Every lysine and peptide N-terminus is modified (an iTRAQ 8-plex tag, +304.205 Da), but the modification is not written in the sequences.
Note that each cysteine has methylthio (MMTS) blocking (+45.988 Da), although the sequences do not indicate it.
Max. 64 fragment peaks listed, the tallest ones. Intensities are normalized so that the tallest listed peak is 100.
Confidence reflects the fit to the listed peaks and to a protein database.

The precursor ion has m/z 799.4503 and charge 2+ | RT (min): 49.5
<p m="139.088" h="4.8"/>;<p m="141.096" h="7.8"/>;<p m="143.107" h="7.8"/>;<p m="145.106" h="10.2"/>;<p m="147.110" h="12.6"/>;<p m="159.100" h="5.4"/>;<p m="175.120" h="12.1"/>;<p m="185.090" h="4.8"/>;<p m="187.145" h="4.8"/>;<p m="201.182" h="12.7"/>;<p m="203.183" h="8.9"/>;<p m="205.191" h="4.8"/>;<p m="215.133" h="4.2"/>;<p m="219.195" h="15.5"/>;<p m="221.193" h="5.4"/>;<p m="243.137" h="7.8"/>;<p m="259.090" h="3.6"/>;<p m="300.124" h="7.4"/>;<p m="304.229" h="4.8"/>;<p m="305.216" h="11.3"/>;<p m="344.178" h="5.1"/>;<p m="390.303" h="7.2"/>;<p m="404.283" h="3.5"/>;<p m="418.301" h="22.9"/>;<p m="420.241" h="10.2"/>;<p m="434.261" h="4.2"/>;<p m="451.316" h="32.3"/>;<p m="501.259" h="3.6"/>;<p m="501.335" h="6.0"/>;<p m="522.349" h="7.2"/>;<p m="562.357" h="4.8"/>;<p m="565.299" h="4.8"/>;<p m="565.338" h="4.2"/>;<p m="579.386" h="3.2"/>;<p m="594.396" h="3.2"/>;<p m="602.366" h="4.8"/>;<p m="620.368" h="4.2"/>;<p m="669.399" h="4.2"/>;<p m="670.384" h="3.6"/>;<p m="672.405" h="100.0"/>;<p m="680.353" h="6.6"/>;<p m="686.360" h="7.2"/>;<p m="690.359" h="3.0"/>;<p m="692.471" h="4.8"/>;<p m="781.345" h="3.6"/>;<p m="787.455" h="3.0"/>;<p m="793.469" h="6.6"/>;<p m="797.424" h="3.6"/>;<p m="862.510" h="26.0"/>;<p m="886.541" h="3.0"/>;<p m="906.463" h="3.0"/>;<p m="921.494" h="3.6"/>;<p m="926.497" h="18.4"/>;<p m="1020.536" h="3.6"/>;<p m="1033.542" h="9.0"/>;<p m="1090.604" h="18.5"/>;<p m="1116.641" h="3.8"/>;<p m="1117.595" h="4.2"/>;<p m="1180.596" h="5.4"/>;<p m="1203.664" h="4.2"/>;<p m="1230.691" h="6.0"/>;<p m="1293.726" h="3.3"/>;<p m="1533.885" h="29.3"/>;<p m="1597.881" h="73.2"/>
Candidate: IM[Oxidation]FVDPSLTVR (0.90)
PTMs: oxidation on M2
Formula: C65[13C]7H120N17[15N]O20S
Precursor mass error: +0.5 ppm
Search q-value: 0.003
Stretches of unproven order: F3-D5, P6-V10
What each peak is:
175.120,y1
305.216,cleaved tag
390.303,a1
418.301,b1
501.335,b2-CH4SO
565.338,b2
672.405,y6
793.469,b4-H2O
926.497,b5
1180.596,y10

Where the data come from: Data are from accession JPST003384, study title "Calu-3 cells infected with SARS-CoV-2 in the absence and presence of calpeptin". Sample source (organism): Homo sapiens. The sample: strain: Calu-3; material: cells. Protease used: trypsin. Recorded on TripleTOF 5600.